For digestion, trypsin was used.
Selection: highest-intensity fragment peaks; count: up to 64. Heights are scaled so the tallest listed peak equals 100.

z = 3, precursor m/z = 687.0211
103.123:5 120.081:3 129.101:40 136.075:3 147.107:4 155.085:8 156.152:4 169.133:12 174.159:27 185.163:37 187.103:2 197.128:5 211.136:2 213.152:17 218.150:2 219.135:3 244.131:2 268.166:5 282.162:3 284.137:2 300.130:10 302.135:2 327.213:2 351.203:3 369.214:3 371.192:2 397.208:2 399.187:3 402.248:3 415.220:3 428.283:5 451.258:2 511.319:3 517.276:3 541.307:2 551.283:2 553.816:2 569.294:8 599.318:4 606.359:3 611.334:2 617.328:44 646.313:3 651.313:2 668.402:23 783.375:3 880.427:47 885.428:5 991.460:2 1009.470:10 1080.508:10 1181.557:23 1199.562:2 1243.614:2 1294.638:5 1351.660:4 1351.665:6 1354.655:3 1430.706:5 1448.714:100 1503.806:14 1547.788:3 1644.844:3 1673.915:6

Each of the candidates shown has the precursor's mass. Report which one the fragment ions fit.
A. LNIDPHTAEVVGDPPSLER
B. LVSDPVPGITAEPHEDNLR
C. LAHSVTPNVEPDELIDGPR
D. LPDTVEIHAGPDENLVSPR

Candidate B. Number of matched b and y ions: 1 for A, 15 for B, 0 for C and 2 for D.

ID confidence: firm
Assignments: 402.25 y3+, 517.28 y4+, 646.31 y5+, 783.38 y6+, 880.43 y7+, 1009.47 y8+, 1080.51 y9+, 1181.56 y10+, 1294.64 y11+, 1351.66 y12+, 1448.71 y13+, 1547.79 y14+, 1644.84 y15+, 415.22 b4+, 611.33 b6+, 991.46 y8-H2O+, 1430.71 y13-H2O+, 397.21 b4-H2O+, 185.16 a2+, 169.13 internal PV-CO, 197.13 internal PV, 268.17 internal PGI, 302.14 internal VSD, 351.20 internal PVPG, 369.21 internal PGIT, 399.19 internal VSDP, 569.29 internal PGITAE